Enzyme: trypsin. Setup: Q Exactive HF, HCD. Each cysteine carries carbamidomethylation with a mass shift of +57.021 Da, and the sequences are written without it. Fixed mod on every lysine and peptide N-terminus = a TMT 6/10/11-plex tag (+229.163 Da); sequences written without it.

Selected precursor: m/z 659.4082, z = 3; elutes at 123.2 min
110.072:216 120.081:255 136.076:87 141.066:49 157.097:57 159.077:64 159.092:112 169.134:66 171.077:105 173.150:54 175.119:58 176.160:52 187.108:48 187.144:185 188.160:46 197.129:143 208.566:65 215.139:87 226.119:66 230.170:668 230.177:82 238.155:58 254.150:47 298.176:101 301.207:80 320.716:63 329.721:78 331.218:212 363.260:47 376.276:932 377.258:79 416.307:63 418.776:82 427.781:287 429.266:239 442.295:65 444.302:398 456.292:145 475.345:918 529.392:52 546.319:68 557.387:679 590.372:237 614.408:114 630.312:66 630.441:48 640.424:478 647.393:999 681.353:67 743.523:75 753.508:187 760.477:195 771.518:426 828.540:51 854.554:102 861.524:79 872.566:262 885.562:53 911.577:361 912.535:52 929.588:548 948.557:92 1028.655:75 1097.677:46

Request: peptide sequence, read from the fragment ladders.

Precursor: m/z 659.4082; charge: 3+; neutral mass: 1975.203 Da.

Series: y; read from: C-terminus; start: water plus a proton (19.018):
y1 376.276: +357.258 = K(+229.16)
y2 475.345: +99.069 = V
y3 590.372: +115.027 = D
y4 647.393: +57.021 = G
y5 760.477: +113.084 = L/I
y6 861.524: +101.047 = T
y7 948.557: +87.033 = S
What is left from the last y ion to MH+: 1027.65 = a gap (residues unknown)

b ladder (N-terminus first), start = proton (1.007):
b1 331.218: +330.211 = T with the terminal +229.16
b2 444.302: +113.084 = L/I
b3 557.387: +113.085 = L/I
b5 771.518: +214.131 = a gap that could be L/I + T
b6 872.566: +101.048 = T
b7 929.588: +57.022 = G
b8 1028.655: +99.067 = V

So far the sequence reads TLL[214.131]TGVSTLGDVK, with masses in place of the unread parts. Read L as L or I.

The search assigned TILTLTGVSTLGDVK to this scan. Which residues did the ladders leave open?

214.131 = TL (calculated 214.132)
Peptide mass: 1975.197 Da (calculated).

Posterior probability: 99%
Ions assigned: 141.066 [int. TG-H2O] | 157.097 [int. GV] | 159.077 [int. TG] | 187.108 [int. VS] | 187.144 [int. LT-CO] | 197.129 [int. LT-H2O] | 215.139 [int. LT] | 230.170 [tag ion] | 331.218 [b1] | 376.276 [y1] | 416.307 [a2] | 444.302 [b2] | 475.345 [y2] | 529.392 [a3] | 557.387 [b3] | 590.372 [y3] | 640.424 [b4-H2O] | 647.393 [y4] | 743.523 [a5] | 753.508 [b5-H2O] | 760.477 [y5] | 771.518 [b5] | 854.554 [b6-H2O] | 861.524 [y6] | 872.566 [b6] | 911.577 [b7-H2O] | 929.588 [b7] | 948.557 [y7] | 1028.655 [b8] | 1097.677 [b9-H2O]